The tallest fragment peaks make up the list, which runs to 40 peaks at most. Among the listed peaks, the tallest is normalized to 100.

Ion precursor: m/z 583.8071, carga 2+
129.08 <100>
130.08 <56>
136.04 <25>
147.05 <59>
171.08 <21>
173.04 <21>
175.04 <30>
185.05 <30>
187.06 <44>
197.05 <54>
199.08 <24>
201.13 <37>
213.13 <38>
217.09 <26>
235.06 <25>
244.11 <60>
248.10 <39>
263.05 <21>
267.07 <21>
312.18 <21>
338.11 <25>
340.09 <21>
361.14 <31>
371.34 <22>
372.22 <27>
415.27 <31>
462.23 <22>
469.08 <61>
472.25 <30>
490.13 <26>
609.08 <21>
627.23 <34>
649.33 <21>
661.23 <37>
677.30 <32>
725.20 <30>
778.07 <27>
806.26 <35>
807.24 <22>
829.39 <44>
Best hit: (-17.03)-QLLSDHELTK - 99%
Molecular formula: C51H83N13O18 | Calculated mass: 1165.5979 Da | Mass error: +1.5 ppm | Bonds covered: 6 of 9 | From protein: DENN domain-containing protein 5A (Dennd5a, G3V7Q0) | Position in protein: 903-912
Peak labels:
y(1)-H2O: 129.08
y(1): 147.05
a(2): 197.05
y(2): 248.10
b(3): 338.11
y(3): 361.14
y(7)++: 415.27
y(4): 490.13
y(5): 627.23
b(6): 677.30
b(7): 806.26
b(7) 13C: 807.24
y(7): 829.39

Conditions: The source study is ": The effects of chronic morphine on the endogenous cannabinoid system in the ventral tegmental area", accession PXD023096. The sample analysed here came from Rattus norvegicus. Mass spectrometer: Orbitrap Fusion Lumos. The fragment scans are low resolution (about ±0.5 m/z).